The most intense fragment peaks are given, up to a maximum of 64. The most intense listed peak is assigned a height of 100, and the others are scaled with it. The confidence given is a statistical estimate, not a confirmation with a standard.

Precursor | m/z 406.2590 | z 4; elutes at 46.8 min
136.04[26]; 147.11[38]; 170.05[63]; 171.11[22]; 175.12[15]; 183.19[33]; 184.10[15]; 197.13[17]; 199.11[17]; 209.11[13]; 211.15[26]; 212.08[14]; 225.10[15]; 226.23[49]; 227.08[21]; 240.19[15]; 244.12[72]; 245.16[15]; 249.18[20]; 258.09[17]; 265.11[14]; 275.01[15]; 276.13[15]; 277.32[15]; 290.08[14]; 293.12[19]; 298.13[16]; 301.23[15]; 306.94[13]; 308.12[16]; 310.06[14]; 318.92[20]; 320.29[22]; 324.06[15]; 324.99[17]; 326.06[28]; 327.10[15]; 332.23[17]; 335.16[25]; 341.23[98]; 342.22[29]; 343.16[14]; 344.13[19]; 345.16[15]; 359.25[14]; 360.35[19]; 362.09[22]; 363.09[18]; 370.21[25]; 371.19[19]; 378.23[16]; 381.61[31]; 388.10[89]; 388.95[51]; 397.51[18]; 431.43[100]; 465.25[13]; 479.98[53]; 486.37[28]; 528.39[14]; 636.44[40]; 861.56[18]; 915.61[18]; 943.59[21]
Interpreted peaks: 147.11: y1 +K, 244.12: y2 +P, 341.23: y3 +P, 226.23: b2 +PK, 332.23: b6^2, 861.56: b8 +VV, 479.98: b9^2 +P, 528.39: b10^2 +P, 209.11: b2-NH3, 381.61: y7^2 or b7^2
Interpretation: PKPSRPVVPPLIPPK (0.99)
Modifications: none | Calculated monoisotopic mass: 1621.0079 Da | Cleavages seen: 8 of 14 | Protein: Troponin T, slow skeletal muscle (Tnnt1, O88346) | Protein positions: 40-54 | Stretches of unproven order: P1-K2, P3-P6

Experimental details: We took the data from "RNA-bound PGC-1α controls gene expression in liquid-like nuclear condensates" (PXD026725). Species of origin: Mus musculus. Protein cleavage by trypsin. Fragment m/z values are accurate only to about 0.5.